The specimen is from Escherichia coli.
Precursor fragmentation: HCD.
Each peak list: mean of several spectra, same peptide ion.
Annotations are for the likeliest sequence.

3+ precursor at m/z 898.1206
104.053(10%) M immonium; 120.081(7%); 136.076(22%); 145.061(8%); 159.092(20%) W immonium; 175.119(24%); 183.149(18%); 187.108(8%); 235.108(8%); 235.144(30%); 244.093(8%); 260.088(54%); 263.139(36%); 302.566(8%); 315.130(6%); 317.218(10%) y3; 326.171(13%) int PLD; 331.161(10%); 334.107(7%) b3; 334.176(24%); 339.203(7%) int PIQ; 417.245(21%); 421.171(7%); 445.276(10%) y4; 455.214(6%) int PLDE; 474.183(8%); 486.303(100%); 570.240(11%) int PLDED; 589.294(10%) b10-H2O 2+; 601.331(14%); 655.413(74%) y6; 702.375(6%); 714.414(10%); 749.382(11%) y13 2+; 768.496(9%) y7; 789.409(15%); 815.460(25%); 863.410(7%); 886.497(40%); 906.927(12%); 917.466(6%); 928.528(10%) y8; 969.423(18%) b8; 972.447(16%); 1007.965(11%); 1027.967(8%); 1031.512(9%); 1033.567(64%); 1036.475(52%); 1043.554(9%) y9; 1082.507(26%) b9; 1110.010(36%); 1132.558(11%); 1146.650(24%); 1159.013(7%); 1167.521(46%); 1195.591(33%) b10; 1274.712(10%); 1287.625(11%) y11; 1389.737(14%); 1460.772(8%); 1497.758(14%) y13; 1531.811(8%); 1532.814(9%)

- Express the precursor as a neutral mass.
  2691.340 Da. Working: subtract the proton mass 1.00728 from the m/z, then multiply by 3.

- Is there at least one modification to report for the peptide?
  Yes, it is modified: carbamidomethylation on C16.

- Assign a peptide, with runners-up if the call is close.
  SDMWLQAHIIPLDEDC[Carbamidomethyl]IPIQGLK, probability 99%

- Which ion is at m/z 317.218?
  Peak at m/z 317.218, assigned y3: the last 3 residues (GLK), charge 1+.

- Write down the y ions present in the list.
  y3, y4, y6, y7, y8, y9, y11 and y13.

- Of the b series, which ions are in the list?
  b3, b8, b9 and b10.